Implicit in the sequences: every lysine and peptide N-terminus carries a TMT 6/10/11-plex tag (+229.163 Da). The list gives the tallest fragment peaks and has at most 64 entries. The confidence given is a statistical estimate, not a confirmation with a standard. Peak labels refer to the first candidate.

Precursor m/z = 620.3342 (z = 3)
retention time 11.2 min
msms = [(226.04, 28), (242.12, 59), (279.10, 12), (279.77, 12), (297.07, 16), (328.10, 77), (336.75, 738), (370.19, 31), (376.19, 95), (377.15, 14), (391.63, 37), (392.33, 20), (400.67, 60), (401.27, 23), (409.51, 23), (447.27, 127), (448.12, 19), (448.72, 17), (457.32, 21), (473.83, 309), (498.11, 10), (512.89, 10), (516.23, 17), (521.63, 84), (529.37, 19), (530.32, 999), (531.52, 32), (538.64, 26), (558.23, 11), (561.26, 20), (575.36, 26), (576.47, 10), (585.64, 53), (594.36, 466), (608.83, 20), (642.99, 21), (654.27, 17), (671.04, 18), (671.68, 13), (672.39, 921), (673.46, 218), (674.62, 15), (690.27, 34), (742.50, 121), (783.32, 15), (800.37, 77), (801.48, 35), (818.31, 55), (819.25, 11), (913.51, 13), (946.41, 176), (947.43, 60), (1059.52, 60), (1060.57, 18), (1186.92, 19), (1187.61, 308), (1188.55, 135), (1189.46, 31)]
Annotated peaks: y4 2+ (336.75), y1 (376.19), y1 13C (377.15), y5 2+ (400.67), y2 (447.27), y2 13C (448.12), y6 2+ (457.32), b6 2+ (473.83), y7 2+ or b7-H2O 2+ (521.63), b7 2+ (530.32), b3 (561.26), y3 (575.36), y3 13C (576.47), b8 2+ (594.36), b9 2+ (642.99), y4 (672.39), y4 13C (673.46), b4 (690.27), b11 2+ (742.50), b5 (818.31), b5 13C (819.25), y6 (913.51), b6 (946.41), b6 13C (947.43), b7 (1059.52), b7 13C (1060.57), b8 (1187.61), b8 13C (1188.55)
Candidate peptides:
1) DSEEQQLQPQAK, probability 99%
Monoisotopic mass: 1857.9838 Da
Precursor error: -1.6 ppm
Backbone bonds with an ion: 9 of 11
Taxon: Homo sapiens

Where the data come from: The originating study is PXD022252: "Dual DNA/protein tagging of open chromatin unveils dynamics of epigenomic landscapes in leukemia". This sample is of Homo sapiens origin. Biotin-labelled nuclear lysates enriched on streptavidin beads, on-bead LysC/trypsin digestion, TMT labelling, pooling, basic reversed-phase fractionation into 24 fractions; nanoLC on Accucore C18, Orbitrap Fusion with SPS-MS3 TMT quantification. Recorded for this sample: material: nuclear lysate; extract: streptavidin enrichment of biotin-tagged chromatin proteins. The peptides come from proteins digested with trypsin. Precursors were fragmented using CID; instrument: LTQ Orbitrap. Expect fragment mass errors of up to 0.5 m/z.